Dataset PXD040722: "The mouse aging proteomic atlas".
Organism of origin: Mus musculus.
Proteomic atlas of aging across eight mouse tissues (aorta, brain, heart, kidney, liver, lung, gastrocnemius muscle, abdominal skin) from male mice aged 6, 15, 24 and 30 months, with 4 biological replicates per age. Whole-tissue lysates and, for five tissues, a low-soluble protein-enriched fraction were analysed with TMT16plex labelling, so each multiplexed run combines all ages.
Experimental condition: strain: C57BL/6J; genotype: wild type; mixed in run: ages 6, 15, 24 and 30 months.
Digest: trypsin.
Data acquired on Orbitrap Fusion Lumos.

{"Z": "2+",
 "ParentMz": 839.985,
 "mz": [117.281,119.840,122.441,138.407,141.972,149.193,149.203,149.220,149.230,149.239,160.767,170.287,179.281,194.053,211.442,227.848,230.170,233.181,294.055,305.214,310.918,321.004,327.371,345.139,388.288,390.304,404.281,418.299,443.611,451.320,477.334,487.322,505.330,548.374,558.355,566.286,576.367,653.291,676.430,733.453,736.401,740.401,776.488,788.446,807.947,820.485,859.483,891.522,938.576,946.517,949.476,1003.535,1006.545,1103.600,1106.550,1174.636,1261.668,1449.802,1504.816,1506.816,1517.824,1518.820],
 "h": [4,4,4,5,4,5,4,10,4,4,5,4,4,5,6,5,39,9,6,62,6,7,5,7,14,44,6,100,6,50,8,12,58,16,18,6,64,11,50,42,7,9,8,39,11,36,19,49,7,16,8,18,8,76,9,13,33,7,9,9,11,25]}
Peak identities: 451.32 is y1, 676.43 is y3, 733.45 is y4, 820.49 is y5, 891.52 is y6, 1006.55 is y7, 1103.60 is y8, 1174.64 is y9, 1261.67 is y10, 418.30 is b1, 505.33 is b2, 576.37 is b3, 788.45 is b5, 859.48 is b6, 946.52 is b7, 1003.54 is b8, 487.32 is b2-H2O, 558.36 is b3-H2O, 390.30 is a1, 477.33 is a2, 548.37 is a3, 305.21 is intact tag
Best hit: [+304.2071]-ISAPDASGPQK[+304.2071]
ID confidence: 99%
Formula: C61[13C]14H125N15[15N]4O23; Calculated mass: 1677.9547 Da; Share of listed intensity explained: 72%; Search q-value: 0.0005; Protein match: Peroxisomal biogenesis factor 19 (Pex19, Q8VCI5); Neutral mass: 1677.955 Da